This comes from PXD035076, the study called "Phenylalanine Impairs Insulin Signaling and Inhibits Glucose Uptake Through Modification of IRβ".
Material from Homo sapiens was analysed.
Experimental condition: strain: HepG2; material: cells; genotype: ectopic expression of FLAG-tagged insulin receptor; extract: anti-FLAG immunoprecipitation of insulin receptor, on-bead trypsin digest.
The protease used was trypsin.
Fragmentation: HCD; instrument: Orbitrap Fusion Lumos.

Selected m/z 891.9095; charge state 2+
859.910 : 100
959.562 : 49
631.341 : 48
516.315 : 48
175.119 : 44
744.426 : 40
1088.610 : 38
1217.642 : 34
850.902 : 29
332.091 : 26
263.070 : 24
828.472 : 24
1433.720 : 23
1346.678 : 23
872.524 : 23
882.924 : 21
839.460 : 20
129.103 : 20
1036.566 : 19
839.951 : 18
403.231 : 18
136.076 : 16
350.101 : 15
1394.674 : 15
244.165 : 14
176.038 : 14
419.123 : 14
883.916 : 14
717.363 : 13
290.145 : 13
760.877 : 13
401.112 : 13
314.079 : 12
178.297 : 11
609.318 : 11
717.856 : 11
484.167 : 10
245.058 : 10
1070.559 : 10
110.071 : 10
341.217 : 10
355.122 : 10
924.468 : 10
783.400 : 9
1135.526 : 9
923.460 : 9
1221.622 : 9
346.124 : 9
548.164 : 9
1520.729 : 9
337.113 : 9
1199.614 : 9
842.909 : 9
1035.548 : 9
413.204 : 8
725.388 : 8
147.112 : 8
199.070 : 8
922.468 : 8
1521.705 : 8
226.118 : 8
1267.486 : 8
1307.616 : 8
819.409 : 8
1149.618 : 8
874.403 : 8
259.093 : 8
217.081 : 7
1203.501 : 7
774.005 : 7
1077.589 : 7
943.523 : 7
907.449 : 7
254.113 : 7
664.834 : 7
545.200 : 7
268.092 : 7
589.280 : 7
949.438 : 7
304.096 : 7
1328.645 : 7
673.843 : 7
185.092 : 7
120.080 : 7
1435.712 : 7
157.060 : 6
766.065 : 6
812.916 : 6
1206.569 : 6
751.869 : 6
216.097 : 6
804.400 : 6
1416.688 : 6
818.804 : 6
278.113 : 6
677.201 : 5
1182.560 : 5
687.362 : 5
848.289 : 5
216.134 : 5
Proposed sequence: (fo)-M(ox)SSSEEESKIDLLDR, good
Formula: C71H119N19O32S
Precursor mass error: +3.1 ppm
Intensity explained: 55%
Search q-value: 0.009
Protein: Tyrosine--tRNA ligase, cytoplasmic (YARS1, P54577)
Residues: 223-237
Observed mass: 1781.804 Da
Residues the ladder does not order: none
Fragment ions: y1+ at 175.119; y2+ at 290.145; y3+ at 403.231; y4+ at 516.315; y5+ at 631.341; y6+ at 744.426; y7+ at 872.524; y8+ at 959.562; y9+ at 1088.610; y10+ at 1217.642; y10++ at 609.318; y11+ at 1346.678; y11++ at 673.843; y12+ at 1433.720; y12++ at 717.363; y13+ at 1520.729; y13++ at 760.877; y14++ at 804.400; b1+ at 176.038; b2+ at 263.070; b3+ at 350.101; b11+ at 1267.486; y10-H2O+ at 1199.614; y11-H2O++ at 664.834; y12-NH3+ at 1416.688; y13-H2O++ at 751.869; b2-CH4SO+ at 199.070; b2-H2O+ at 245.058; b3-H2O+ at 332.091; b4-H2O+ at 419.123; b5-H2O+ at 548.164; b6-H2O+ at 677.201; b11-CH4SO+ at 1203.501; p-CH4SO++ at 859.910; int(SK) at 216.134; int(SE) at 217.081; int(EE) at 259.093; int(SEE) at 346.124